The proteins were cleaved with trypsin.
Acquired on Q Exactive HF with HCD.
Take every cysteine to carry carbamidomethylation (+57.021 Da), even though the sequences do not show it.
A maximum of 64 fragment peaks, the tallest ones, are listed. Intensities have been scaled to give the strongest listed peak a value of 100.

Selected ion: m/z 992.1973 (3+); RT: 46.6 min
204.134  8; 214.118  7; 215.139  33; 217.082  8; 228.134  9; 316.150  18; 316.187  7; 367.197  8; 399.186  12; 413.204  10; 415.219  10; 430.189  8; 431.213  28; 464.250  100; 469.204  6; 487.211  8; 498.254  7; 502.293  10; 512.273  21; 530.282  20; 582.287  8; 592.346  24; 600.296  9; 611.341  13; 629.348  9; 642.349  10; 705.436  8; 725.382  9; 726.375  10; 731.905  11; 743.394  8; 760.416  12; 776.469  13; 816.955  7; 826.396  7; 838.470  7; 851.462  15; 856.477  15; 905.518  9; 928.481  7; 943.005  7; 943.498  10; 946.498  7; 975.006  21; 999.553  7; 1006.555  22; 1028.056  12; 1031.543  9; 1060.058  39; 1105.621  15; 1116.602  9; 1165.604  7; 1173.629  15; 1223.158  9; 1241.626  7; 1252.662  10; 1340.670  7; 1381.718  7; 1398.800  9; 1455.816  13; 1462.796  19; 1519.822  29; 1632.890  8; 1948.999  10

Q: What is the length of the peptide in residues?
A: Peptide length = 29 residues.

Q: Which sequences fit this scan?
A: TITDVVNIGIGGSDLGPLM[+15.9949]VTEALKPYGK - high

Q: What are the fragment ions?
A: 204.134 = y2 | 214.118 = internal-VN | 215.139 = b2 | 217.082 = internal-TD | 228.134 = internal-NI | 316.150 = internal-TDV | 316.187 = b3 | 367.197 = y3 | 413.204 = b4-H2O | 415.219 = internal-TDVV | 431.213 = b4 | 464.250 = y4 | 512.273 = b5-H2O | 530.282 = b5 | 592.346 = y5 | 611.341 = b6-H2O | 629.348 = b6 | 705.436 = y6 | 725.382 = b7-H2O | 726.375 = b7-NH3 | 731.905 = y13^2 | 743.394 = b7 | 760.416 = y14^2 | 776.469 = y7 | 816.955 = y15^2 | 838.470 = b8-H2O | 856.477 = b8 | 905.518 = y8 | 943.005 = y19-CH4SO^2 | 946.498 = y18^2 | 975.006 = y19^2 | 999.553 = y20-CH4SO^2 | 1006.555 = y9 | 1028.056 = y21-CH4SO^2 | 1031.543 = y20^2 | 1060.058 = y21^2 | 1105.621 = y10 | 1116.602 = y22^2 | 1173.629 = y23^2 | 1223.158 = y24^2 | 1252.662 = y11 | 1398.800 = y13-CH4SO | 1455.816 = y14-CH4SO | 1462.796 = y13 | 1519.822 = y14 | 1632.890 = y15 | 1948.999 = y19

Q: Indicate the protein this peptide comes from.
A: Glucose-6-phosphate isomerase (pdam_00004838, A0A3M6U946, Pocillopora damicornis), residues 159 to 187; number of other genes with the same peptide: 1.

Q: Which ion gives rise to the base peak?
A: You are looking at y4 at m/z 464.250, which corresponds to the last 4 residues (PYGK), charge 1+.